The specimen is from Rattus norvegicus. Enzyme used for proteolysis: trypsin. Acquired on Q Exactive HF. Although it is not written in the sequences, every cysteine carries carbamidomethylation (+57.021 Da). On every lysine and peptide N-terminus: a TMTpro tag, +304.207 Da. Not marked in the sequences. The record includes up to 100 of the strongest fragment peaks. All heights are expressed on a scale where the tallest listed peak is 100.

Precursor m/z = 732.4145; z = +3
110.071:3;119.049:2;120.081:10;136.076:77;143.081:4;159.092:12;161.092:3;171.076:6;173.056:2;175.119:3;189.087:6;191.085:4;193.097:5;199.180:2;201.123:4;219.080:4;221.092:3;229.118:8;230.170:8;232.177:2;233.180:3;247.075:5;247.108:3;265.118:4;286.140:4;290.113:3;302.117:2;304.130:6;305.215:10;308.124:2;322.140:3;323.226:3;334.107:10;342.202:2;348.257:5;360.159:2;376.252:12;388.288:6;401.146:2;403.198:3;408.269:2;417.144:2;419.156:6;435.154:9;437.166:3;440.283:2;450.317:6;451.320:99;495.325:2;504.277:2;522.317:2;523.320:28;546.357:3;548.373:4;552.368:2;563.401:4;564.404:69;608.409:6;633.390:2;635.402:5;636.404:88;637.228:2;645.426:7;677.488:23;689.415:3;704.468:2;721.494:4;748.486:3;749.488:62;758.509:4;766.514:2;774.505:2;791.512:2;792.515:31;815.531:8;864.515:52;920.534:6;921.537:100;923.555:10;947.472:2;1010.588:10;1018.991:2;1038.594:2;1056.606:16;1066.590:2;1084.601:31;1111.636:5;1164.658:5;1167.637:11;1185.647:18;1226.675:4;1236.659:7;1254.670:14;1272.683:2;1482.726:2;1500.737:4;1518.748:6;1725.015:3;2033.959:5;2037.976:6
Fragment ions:
451.320  y1
564.404  y2
677.488  y3
792.515  y4
923.555  y5
1010.588  y6
1111.636  y7
376.252  b1
523.320  b2
636.404  b3
749.488  b4
864.515  b5
921.537  b6
1084.601  b7
1185.647  b8
1272.683  b9
1518.748  b11
774.505  y4-H2O
1066.590  b7-H2O
1167.637  b8-H2O
1254.670  b9-H2O
1500.737  b11-H2O
348.257  a1
495.325  a2
608.409  a3
721.494  a4
1056.606  a7
161.092  internal-TS-CO
171.076  internal-TS-H2O
173.056  internal-N[Deamidated]G
189.087  internal-TS
191.085  internal-SM-CO
193.097  internal-GY-CO
201.123  internal-IN[Deamidated]-CO
219.080  internal-SM
221.092  internal-GY
229.118  internal-IN[Deamidated]
247.075  internal-MD
247.108  internal-YT-H2O
265.118  internal-YT
286.140  internal-IN[Deamidated]G
304.130  internal-GYT-H2O
322.140  internal-GYT
334.107  internal-SMD
342.202  internal-LIN[Deamidated]
360.159  internal-MDL
435.154  internal-TSMD
437.166  internal-N[Deamidated]GYT
120.081  Imm-F
136.076  Imm-Y
305.215  cleaved tag
Call: AFLIN[Deamidated]GYTSMDLLK (prob. 0.99)
Modifications: deamidation on N5; Theoretical neutral mass: 2194.2205 Da; Explained intensity: 84%; Bonds covered: 13 of 13; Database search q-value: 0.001; Observed mass: 2194.222 Da; Residues whose order the peaks leave open: none